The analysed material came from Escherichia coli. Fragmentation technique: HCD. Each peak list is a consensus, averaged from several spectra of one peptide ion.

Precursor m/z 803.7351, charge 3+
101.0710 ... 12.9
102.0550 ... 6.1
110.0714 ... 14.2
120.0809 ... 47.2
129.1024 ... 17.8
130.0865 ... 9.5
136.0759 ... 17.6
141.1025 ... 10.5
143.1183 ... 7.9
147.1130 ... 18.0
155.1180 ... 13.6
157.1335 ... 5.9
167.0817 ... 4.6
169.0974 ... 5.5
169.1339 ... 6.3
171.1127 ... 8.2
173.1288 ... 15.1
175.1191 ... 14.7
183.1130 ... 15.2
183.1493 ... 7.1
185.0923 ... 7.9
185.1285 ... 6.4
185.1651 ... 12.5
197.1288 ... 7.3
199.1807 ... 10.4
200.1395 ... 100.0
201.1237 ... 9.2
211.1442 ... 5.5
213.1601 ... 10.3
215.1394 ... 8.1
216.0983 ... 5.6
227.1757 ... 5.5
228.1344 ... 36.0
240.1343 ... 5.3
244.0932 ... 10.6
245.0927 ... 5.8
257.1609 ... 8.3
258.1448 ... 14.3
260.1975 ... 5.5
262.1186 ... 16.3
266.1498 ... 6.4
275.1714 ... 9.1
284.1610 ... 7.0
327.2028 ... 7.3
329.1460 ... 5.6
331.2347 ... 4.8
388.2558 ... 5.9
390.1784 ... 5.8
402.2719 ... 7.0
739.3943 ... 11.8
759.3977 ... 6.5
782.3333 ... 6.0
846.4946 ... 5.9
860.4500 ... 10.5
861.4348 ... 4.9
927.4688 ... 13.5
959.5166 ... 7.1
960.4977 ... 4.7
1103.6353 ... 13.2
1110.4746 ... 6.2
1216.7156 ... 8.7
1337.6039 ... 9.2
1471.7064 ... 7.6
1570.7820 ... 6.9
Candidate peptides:
1. NIVNDPSVVFDDIVTNEQIQK + a sodium ion in place of a proton (+21.982 Da) (site open) (99%)
Assigned peaks: {"147.1130": "y1", "275.1714": "y2", "388.2558": "y3", "759.3977": "y6", "860.4500": "y7", "959.5166": "y8", "1471.7064": "y12", "1570.7820": "y13", "927.4688": "y16^2", "228.1344": "b2", "327.2028": "b3", "1337.6039": "b12", "129.1024": "y1-H2O", "130.0865": "y1-NH3", "257.1609": "y2-H2O", "258.1448": "y2-NH3", "200.1395": "a2", "167.0817": "int PS-H2O", "173.1288": "int VT-CO", "183.1130": "int VT-H2O", "185.0923": "int PS", "185.1651": "int IV-CO", "201.1237": "int VT", "213.1601": "int IV", "216.0983": "int TN", "244.0932": "int NE", "266.1498": "int PSV-H2O", "284.1610": "int PSV", "329.1460": "int VND", "101.0710": "immonium Q", "102.0550": "immonium E", "120.0809": "immonium F"}